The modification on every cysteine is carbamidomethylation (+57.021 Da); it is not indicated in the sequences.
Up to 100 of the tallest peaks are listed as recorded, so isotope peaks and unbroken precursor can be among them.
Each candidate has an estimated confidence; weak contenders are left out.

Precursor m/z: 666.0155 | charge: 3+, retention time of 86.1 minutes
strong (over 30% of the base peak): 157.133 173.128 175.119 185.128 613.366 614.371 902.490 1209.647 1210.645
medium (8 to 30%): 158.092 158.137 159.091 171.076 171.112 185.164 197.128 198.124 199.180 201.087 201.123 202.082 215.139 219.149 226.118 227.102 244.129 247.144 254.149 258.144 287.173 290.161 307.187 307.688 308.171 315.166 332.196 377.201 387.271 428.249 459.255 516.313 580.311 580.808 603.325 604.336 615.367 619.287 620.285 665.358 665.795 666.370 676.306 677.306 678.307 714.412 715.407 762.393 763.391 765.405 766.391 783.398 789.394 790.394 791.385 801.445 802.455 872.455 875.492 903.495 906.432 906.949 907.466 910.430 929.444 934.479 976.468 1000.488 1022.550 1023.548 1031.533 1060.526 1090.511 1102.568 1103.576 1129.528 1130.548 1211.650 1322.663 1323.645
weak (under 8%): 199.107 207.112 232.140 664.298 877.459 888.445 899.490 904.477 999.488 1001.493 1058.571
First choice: ALFVDKGYAETSTPEIVR (secure)
Formula: C90H142N22O29; Calculated mass: 1995.0313 Da; Precursor mass error: -3.3 ppm; Matched intensity: 37%; Cleavages seen: 13 of 17; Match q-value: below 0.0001; From protein: Transcriptional regulator, TetR family (SPO3080, Q5LNX3); Residues: 27-44; Species: Ruegeria pomeroyi; Order not shown by the fragments: A1-L2, D5-K6, G7-Y8, I16-V17
Ions assigned:
175.119  y1
387.271  y3
516.313  y4
613.366  y5
307.187  y5^2
714.412  y6
801.445  y7
902.490  y8
1031.533  y9
1102.568  y10
1322.663  y12
783.398  y14^2
185.128  b2
332.196  b3
158.092  y1-NH3
157.133  a2
158.137  a2 13C
307.688  y5^2 13C
614.371  y5 13C
802.455  y7 13C
903.495  y8 13C
1103.576  y10 13C

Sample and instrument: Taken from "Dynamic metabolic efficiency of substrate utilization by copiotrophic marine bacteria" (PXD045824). Species listed for the study: Alteromonas macleodii and Ruegeria pomeroyi DSS-3. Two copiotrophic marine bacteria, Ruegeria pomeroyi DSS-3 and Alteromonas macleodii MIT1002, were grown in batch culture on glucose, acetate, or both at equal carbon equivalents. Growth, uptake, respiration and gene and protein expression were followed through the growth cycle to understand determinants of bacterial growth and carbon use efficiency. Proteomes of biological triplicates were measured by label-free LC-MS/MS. Experimental condition: strain: DSS-3; material: cells; medium: acetate. The proteins had been digested by trypsin. Acquisition instrument: Orbitrap Fusion.